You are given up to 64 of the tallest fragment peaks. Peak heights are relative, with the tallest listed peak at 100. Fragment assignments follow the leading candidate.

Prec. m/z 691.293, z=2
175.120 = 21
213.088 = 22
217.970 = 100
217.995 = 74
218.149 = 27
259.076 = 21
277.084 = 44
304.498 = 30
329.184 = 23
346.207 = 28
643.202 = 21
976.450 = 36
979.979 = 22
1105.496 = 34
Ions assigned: y2 218.149; y3 346.207; y9 976.450; y10 1105.496; b2 277.084; y3-17 329.184; b2-64 213.088; b2-18 259.076
Top hit: M(+15.99)EESDEEAVQAK - 0.90
Modifications: oxidation on M1; Chemical formula: C54H88N14O26S; Theoretical neutral mass: 1380.5715 Da; From protein: Lysine-specific demethylase 2A (KDM2A, Q9Y2K7); Residues: 689-700; Neutral mass: 1380.571 Da; Order not fixed by the main ion series: M1-E2, S4-V9, A11-K12

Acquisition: The sample was obtained from Homo sapiens. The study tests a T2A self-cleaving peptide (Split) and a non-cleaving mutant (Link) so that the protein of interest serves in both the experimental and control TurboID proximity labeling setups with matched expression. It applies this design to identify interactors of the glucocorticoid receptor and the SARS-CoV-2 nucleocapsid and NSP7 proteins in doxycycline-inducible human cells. The sample: material: cells; extract: streptavidin pull-down of biotinylated proteins. The peptides come from proteins digested with trypsin. Note that the instrument was Q Exactive HF. The software merged each recognised isotope cluster into one peak at charge 1.